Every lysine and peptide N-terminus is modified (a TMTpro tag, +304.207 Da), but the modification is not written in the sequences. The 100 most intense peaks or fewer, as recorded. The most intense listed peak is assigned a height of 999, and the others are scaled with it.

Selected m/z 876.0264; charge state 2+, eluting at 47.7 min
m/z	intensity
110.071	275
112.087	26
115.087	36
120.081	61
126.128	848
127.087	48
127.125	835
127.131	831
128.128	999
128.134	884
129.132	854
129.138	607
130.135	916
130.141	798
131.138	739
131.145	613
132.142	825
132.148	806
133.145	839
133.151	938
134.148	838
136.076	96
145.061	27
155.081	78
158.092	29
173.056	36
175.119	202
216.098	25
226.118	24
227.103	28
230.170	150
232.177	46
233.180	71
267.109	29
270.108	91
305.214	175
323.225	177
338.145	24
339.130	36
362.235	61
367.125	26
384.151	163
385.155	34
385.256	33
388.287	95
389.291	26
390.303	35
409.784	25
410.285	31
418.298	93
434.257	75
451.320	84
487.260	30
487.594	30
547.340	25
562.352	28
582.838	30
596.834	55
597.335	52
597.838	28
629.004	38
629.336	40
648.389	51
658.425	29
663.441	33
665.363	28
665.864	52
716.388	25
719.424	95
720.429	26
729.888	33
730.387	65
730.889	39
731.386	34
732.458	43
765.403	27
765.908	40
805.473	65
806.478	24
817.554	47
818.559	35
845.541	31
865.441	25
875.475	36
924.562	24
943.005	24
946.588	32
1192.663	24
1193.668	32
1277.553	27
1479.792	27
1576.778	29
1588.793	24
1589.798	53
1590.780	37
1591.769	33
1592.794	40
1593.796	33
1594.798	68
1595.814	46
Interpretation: ISGLGLTPEQK
Estimated confidence: probable
Modified residues: only the fixed ones; Error: -5.9 ppm; Matched intensity: 79%; Cleavages seen: 6 of 10; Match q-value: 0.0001; Source protein: Apoptosis-inducing factor 1, mitochondrial (AIFM1, O95831); Order not shown by the fragments: S2-G3, L4-G5, P8-Q10
Explained peaks: 126.128 -> reporter | 127.125 -> reporter | 127.131 -> reporter | 128.128 -> reporter | 128.134 -> reporter | 129.132 -> reporter | 129.138 -> reporter | 130.135 -> reporter | 130.141 -> reporter | 131.138 -> reporter | 131.145 -> reporter | 132.142 -> reporter | 132.148 -> reporter | 133.145 -> reporter | 133.151 -> reporter | 134.148 -> reporter | 305.214 -> whole tag | 390.303 -> a1 | 418.298 -> b1 | 451.320 -> y1 | 562.352 -> b3 | 732.458 -> b5 | 805.473 -> y4 | 806.478 -> y4 M+1 | 845.541 -> b6 | 946.588 -> b7

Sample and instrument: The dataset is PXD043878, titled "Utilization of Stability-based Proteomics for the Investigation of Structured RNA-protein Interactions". The specimen is from Homo sapiens. Recorded for this sample: strain: LNCaP; material: nuclear lysate. Digest: trypsin. Instrument = Orbitrap Exploris 480; fragmentation = HCD.